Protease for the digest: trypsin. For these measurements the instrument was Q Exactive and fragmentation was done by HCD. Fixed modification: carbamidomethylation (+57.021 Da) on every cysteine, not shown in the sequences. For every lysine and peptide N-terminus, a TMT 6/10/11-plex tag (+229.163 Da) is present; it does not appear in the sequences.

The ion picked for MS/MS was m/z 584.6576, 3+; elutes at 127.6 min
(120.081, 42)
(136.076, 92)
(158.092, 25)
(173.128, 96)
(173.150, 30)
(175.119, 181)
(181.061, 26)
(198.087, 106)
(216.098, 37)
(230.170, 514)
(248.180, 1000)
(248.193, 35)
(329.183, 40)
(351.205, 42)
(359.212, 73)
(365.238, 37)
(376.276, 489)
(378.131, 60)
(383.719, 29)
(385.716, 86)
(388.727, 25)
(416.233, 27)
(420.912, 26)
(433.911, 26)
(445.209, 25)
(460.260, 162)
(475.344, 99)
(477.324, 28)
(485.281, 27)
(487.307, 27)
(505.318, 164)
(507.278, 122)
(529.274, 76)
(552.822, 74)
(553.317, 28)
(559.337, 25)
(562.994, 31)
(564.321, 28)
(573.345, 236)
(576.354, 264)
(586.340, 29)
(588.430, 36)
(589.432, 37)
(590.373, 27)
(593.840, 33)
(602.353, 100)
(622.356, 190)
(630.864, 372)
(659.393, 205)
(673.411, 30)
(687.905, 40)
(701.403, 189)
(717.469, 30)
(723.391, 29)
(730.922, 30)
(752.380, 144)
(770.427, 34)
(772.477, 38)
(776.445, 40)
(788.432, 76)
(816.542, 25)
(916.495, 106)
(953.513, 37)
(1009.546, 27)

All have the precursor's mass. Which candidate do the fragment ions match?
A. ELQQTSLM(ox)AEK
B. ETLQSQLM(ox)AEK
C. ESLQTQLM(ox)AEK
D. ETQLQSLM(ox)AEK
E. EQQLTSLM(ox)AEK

B
Match counts for b and y ions: 6 for A, 10 for B, 8 for C, 8 for D and 6 for E.

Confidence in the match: 99%
Ion assignments: 230.170 whole tag, 376.276 y1, 576.354 y3, 573.345 b3, 659.393 y4-CH4SO, 701.403 b4, 505.318 y2, 460.260 b2, 916.495 b6, 788.432 b5, 359.212 b1, 329.183 int(LQS), 772.477 y5-CH4SO, 770.427 b5-H2O, 673.411 a4, 723.391 y4, 487.307 y2-H2O